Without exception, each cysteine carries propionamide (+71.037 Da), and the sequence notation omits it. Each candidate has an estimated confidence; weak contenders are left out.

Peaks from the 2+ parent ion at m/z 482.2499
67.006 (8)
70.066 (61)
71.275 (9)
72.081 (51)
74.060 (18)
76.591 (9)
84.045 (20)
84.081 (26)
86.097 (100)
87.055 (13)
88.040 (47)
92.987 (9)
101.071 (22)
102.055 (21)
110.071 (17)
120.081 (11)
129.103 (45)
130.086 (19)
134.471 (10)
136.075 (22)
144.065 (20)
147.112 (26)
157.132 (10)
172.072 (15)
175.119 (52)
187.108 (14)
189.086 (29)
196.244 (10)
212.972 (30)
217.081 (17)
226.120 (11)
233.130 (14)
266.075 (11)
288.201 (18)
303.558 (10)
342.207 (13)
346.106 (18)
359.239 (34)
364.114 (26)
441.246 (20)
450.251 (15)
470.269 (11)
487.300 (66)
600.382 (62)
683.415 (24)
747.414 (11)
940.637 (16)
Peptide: DTM(ox)LQALR
Reliability: 99%
Chemical formula: C39H70N12O14S
Backbone bonds with an ion: 6 of 7
Residues the ladder does not order: D1-T2
Annotation: 74.060: T immonium | 84.045: Q-NH3 immonium | 86.097: L/I immonium | 88.040: a1 | 101.071: Q immonium | 175.119: y1 | 189.086: a2 | 217.081: b2 | 288.201: y2 | 346.106: b3-H2O | 359.239: y3 | 364.114: b3 | 450.251: precursor-CH4SO²⁺ | 470.269: y4-NH3 | 487.300: y4 | 600.382: y5 | 683.415: y6-CH4SO | 747.414: y6

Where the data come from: The sample comes from Bos taurus. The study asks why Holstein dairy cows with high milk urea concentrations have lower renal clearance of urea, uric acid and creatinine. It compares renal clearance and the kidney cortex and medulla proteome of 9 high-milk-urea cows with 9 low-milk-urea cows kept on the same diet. Peptides were generated by digestion with trypsin. Data were collected on Q Exactive HF.